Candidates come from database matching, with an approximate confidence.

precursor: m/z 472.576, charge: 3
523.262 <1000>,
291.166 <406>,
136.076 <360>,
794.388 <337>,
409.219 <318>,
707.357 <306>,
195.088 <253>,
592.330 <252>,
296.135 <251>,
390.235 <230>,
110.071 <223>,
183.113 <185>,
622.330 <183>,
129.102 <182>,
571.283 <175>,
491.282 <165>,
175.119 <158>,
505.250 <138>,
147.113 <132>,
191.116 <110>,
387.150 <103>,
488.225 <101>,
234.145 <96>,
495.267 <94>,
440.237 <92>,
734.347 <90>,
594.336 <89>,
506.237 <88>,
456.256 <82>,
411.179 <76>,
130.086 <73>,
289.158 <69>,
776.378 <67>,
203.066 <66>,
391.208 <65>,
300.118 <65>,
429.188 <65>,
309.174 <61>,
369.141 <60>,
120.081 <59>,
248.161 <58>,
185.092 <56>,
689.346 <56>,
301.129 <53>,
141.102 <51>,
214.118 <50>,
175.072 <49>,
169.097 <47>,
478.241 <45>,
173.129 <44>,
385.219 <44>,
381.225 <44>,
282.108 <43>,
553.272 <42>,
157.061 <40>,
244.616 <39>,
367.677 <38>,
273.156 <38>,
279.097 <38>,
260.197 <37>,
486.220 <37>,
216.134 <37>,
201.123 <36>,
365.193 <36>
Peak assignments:
| m/z | ion |
|---|---|
| 147.113 | y1 |
| 234.145 | y2 |
| 291.166 | y3 |
| 390.235 | y4 |
| 491.282 | y5 |
| 592.330 | y6 |
| 707.357 | y7 |
| 794.388 | y8 |
| 195.088 | b2 |
| 296.135 | b3 |
| 409.219 | b4 |
| 523.262 | b5 |
| 622.330 | b6 |
| 129.102 | y1-H2O |
| 130.086 | y1-NH3 |
| 216.134 | y2-H2O |
| 273.156 | y3-H2O |
| 689.346 | y7-H2O |
| 776.378 | y8-H2O |
| 391.208 | b4-H2O |
| 505.250 | b5-H2O |
| 506.237 | b5-NH3 |
| 381.225 | a4 |
| 495.267 | a5 |
| 594.336 | a6 |
| 173.129 | internal TV-CO |
| 175.072 | internal SD-CO |
| 183.113 | internal TV-H2O |
| 201.123 | internal TV |
| 203.066 | internal SD |
| 214.118 | internal NV |
| 110.071 | Imm-H |
Top hit: HGTLNVSDTTVGSK
Est. probability: 99%
Calculated monoisotopic mass: 1414.7052 Da | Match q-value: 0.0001 | Protein: Nucleolar protein 10 (Nol10, Q5RJG1) | Protein positions: 627-640 | Species: Mus musculus | Stretches of unproven order: H1-G2

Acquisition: Organism(s): Mus musculus. Peptides were generated by digestion with trypsin. The mass spectrometer used was LTQ Orbitrap, with HCD as the fragmentation method.